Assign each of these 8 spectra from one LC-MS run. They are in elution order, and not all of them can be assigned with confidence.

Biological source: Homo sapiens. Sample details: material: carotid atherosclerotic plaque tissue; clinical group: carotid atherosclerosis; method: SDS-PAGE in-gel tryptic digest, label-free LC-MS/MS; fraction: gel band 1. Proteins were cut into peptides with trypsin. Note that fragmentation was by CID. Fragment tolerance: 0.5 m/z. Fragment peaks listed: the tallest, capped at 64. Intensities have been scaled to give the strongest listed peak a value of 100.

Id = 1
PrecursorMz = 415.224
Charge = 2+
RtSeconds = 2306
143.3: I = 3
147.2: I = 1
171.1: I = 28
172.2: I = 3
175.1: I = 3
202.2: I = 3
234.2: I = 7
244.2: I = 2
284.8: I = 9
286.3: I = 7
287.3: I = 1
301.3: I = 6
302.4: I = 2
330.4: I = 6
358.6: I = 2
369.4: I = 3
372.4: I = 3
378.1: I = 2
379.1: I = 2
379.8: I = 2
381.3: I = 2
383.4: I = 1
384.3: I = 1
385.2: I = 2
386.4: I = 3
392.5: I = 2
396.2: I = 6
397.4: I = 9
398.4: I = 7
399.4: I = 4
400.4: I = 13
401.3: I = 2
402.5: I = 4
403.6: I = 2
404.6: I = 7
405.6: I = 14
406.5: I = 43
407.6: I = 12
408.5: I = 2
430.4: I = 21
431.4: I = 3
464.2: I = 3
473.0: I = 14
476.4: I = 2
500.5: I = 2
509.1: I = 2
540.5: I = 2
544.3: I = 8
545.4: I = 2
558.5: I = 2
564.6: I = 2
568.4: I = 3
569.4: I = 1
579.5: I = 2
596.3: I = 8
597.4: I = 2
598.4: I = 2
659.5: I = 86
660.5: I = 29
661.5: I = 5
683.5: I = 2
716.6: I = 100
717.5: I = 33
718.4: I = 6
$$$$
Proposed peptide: LGN(+0.98)NPVSK - 80%; else LGNN(+0.98)PVSK - 20%
These differ only in where the modification sits.
Peak labels for the first candidate:
143.3: a(2)
171.1: b(2)
234.2: y(2)
286.3: b(3)
400.4: b(4)
401.3: b(4) iso1
406.5: p-H2O++
430.4: y(4)
431.4: y(4) iso1
544.3: y(5)
545.4: y(5) iso1
579.5: b(6)-NH3
596.3: b(6)
597.4: b(6) iso1
659.5: y(6)
660.5: y(6) iso1
683.5: b(7)
716.6: y(7)
717.5: y(7) iso1

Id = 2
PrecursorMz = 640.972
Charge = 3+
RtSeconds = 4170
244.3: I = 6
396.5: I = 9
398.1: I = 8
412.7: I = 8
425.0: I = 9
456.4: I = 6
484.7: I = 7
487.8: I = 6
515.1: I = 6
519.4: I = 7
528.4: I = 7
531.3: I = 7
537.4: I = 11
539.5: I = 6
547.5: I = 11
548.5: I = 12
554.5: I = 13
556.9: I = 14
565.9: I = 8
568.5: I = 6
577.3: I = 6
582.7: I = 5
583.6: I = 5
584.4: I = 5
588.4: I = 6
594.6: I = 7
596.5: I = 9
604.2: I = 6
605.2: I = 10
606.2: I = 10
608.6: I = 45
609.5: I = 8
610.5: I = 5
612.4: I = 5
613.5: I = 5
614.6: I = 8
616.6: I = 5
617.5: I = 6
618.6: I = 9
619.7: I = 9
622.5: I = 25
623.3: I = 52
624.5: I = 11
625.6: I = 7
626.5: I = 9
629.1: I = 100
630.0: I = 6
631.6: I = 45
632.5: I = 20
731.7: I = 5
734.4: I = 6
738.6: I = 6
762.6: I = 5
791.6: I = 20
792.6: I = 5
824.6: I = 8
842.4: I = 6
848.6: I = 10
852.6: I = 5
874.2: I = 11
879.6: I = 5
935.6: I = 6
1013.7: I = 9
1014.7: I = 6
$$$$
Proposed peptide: HTSVQTTSSGSGPFTD(+57.02)VR - 55%
Peak labels:
396.5: y(6)++
425.0: y(7)++
537.4: b(11)++
547.5: y(4)
556.9: b(12)-H2O++
565.9: b(12)++
614.6: b(13)++
791.6: y(6)
792.6: y(6) iso1
848.6: y(7)
874.2: b(17)++
935.6: y(8)

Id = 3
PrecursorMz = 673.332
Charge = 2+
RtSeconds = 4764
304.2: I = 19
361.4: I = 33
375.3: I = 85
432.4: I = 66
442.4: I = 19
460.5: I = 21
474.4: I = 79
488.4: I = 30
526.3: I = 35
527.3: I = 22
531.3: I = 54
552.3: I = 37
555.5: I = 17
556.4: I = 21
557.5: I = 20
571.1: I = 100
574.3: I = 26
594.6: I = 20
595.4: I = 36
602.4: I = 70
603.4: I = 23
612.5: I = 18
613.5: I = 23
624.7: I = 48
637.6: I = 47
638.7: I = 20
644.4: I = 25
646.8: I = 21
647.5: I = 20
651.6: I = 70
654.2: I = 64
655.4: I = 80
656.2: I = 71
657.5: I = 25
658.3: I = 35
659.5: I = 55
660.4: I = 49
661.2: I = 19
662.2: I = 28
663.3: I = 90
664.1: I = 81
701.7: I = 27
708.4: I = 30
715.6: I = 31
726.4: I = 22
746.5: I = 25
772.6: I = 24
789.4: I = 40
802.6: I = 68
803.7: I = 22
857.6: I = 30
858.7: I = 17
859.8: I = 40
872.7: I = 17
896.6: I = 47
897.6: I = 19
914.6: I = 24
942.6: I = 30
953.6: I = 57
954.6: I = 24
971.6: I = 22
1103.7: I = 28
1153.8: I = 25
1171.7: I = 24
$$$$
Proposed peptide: ELD(+57.02)ESLQVAER - 40%; else ELDE(+57.02)SLQVAER - 30%
These differ only in where the modification sits.
Peak labels for the first candidate:
304.2: y(2)
375.3: y(3)
474.4: y(4)
526.3: b(4)-H2O
552.3: y(9)++
602.4: y(5)
603.4: y(5) iso1
613.5: b(5)-H2O
715.6: y(6)
726.4: b(6)-H2O
802.6: y(7)
803.7: y(7) iso1
914.6: y(8)-NH3
971.6: b(8)
1103.7: y(9)
1171.7: b(10)

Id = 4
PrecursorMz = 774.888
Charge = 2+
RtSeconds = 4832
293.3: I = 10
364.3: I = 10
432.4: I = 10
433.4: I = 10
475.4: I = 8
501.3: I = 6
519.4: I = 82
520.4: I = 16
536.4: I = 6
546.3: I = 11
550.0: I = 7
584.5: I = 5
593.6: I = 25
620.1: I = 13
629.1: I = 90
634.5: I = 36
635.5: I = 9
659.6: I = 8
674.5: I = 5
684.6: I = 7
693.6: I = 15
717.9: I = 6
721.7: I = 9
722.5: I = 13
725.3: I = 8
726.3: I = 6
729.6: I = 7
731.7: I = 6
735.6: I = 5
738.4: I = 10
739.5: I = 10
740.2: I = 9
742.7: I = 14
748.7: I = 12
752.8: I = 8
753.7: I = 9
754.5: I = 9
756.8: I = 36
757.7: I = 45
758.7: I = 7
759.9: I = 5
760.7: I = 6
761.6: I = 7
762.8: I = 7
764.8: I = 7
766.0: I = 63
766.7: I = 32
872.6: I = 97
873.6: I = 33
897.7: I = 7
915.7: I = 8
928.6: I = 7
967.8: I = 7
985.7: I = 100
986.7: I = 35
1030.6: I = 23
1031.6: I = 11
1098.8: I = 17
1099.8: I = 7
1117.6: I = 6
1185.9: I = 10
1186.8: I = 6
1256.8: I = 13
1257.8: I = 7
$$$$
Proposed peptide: no peptide assigned

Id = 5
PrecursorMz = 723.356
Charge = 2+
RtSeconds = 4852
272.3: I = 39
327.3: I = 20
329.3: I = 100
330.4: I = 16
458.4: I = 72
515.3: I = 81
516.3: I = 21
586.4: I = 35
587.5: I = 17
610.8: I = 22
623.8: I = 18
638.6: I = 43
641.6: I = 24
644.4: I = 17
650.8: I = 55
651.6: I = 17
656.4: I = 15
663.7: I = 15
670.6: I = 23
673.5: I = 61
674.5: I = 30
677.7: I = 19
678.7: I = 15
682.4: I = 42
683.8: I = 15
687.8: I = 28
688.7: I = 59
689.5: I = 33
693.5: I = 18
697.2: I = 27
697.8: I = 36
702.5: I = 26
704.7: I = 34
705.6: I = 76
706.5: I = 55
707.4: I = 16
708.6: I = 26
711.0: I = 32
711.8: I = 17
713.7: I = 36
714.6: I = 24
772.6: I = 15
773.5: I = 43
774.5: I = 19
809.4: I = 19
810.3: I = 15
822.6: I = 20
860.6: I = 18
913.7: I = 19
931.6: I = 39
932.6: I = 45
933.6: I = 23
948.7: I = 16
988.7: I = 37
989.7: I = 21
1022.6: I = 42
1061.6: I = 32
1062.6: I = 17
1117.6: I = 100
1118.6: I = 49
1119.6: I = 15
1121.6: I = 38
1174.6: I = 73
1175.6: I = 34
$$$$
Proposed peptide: no reliable match

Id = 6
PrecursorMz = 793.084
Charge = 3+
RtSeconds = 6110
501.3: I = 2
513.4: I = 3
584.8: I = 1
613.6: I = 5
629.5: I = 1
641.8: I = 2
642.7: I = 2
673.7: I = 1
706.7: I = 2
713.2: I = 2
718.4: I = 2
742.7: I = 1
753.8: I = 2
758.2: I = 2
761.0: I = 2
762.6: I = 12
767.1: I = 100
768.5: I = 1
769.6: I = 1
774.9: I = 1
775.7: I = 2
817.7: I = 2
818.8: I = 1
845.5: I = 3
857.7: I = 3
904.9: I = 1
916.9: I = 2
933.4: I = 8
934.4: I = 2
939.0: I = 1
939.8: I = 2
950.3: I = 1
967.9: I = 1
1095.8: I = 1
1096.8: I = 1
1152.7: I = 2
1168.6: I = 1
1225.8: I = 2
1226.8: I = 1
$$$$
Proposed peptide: IKGDVPSVGLE(+57.02)GPDVDLQGPEAK - 20%; else IKGDVPSVGLEGPD(+57.02)VDLQGPEAK - 10%
These differ only in where the modification sits.
Peak labels for the first candidate:
501.3: y(5)
513.4: b(5)
613.6: y(12)++
762.6: y(14)++
857.7: y(8)
933.4: y(18)++
1225.8: y(12)
1226.8: y(12) iso1

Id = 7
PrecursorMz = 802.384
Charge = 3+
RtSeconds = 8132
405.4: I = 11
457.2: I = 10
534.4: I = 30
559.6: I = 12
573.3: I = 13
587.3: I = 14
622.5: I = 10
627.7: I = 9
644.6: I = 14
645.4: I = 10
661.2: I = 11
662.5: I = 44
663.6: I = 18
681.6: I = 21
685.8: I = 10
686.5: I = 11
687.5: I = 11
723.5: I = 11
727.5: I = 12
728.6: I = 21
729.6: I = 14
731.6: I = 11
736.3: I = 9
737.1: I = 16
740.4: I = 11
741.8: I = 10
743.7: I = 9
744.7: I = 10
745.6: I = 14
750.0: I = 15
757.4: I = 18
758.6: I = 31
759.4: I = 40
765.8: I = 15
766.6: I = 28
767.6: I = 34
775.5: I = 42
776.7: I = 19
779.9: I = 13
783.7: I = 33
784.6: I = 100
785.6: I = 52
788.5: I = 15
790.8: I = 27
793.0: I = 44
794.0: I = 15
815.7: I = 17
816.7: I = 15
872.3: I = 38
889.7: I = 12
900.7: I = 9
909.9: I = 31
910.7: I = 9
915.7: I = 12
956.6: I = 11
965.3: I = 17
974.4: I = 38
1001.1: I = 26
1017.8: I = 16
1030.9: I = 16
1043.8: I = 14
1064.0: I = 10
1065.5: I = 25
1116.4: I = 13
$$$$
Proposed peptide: DAASLESQLQDTQ(+0.98)ELLQEETR - 45%; else DAASLESQLQ(+0.98)DTQELLQEETR - 40%; else DAASLESQ(+0.98)LQDTQELLQEETR - 10%
These differ only in where the modification sits.
Peak labels for the first candidate:
405.4: y(3)
534.4: y(4)
587.3: b(6)
662.5: y(5)
663.6: y(5) iso1
759.4: b(14)++
775.5: y(6)
776.7: y(6) iso1
872.3: b(16)++
909.9: y(15)++
915.7: b(9)
974.4: y(16)++
1001.1: b(18)++
1017.8: y(8)
1116.4: b(20)++

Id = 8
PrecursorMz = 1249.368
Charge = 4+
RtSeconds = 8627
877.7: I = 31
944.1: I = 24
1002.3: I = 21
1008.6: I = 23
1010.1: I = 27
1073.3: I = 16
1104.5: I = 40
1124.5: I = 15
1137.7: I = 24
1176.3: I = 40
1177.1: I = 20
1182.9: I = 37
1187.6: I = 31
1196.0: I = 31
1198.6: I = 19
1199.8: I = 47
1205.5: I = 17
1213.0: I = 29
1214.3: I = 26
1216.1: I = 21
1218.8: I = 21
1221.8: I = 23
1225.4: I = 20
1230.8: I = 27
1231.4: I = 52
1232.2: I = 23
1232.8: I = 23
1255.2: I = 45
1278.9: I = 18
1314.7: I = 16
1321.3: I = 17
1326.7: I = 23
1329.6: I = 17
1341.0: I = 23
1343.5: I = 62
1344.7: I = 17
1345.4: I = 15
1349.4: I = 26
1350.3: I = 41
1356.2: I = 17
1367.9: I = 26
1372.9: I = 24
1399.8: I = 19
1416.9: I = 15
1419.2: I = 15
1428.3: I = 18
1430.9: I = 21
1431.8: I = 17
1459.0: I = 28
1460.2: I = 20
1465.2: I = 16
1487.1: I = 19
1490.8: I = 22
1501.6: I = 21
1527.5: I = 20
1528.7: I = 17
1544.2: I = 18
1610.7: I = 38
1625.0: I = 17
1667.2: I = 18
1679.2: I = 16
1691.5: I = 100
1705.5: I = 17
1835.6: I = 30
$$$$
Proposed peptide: none found